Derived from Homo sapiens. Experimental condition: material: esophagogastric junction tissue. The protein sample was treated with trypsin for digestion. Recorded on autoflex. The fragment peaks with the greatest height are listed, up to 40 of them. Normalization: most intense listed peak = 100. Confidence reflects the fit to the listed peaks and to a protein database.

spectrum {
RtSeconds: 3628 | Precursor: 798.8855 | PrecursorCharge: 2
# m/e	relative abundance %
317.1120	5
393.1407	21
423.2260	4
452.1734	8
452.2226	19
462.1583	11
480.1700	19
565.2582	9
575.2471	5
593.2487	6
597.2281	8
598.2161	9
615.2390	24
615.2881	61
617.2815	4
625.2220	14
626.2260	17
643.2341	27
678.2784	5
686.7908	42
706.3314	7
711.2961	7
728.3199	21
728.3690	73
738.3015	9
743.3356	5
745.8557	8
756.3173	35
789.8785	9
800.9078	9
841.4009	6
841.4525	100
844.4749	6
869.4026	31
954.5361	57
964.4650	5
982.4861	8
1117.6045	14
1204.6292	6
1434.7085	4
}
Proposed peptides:
1. YGGDSYIILYNYR	0.99
Elemental formula: C75H105N17O22
Monoisotopic mass: 1595.7620 Da
Intensity explained: 78%
Precursor neutral mass: 1595.756 Da
Peak annotations: 393.1407 -> b4, 452.1734 -> a5, 452.2226 -> y3, 462.1583 -> b5-18, 480.1700 -> b5, 615.2390 -> a6, 615.2881 -> y4, 625.2220 -> b6-18, 643.2341 -> b6, 728.3199 -> a7, 728.3690 -> y5, 738.3015 -> b7-18, 756.3173 -> b7, 789.8785 -> parent-18^2, 841.4009 -> a8, 841.4525 -> y6, 869.4026 -> b8, 954.5361 -> y7, 964.4650 -> b9-18, 982.4861 -> b9, 1117.6045 -> y8, 1204.6292 -> y9